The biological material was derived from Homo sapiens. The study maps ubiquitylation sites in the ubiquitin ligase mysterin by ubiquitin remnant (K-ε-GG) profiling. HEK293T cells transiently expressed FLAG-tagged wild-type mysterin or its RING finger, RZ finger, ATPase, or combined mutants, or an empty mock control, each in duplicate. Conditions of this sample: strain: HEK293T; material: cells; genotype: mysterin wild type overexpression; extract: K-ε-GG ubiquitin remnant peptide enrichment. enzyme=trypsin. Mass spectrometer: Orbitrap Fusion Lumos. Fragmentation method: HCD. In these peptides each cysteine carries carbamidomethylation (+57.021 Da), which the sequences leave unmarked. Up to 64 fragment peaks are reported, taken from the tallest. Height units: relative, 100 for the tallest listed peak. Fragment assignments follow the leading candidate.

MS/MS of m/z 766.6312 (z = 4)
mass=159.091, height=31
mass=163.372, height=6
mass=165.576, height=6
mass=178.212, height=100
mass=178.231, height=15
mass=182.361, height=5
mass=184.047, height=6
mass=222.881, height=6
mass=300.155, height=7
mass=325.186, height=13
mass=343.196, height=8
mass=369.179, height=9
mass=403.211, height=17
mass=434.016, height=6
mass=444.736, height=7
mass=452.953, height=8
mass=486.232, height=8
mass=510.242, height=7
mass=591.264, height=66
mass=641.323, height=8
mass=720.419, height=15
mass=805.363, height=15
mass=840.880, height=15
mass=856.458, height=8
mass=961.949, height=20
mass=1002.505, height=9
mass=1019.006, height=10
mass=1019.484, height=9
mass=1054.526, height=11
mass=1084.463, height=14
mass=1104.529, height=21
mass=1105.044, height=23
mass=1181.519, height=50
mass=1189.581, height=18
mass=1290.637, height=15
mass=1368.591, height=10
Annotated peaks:
403.211	y3+
1084.463	y9+
1181.519	y10+
591.264	y10++
805.363	y13++
840.880	y14++
961.949	y16++
1104.529	y19++
1189.581	y21++
300.155	b3+
486.232	b4+
856.458	b8+
343.196	int(GITA)
159.091	Imm-W
Peptide matches: {"ADIWSLGITAIELAK(+114.04)GEPPNSDMHPMR": "90%"}
Modified residues: a diglycine remnant of ubiquitin on K15
Calculated monoisotopic mass: 3062.4954 Da
Backbone bonds with an ion: 10 of 26
Protein: Serine/threonine-protein kinase 26 (STK26, Q9P289)
Species: Homo sapiens
Precursor neutral mass: 3062.496 Da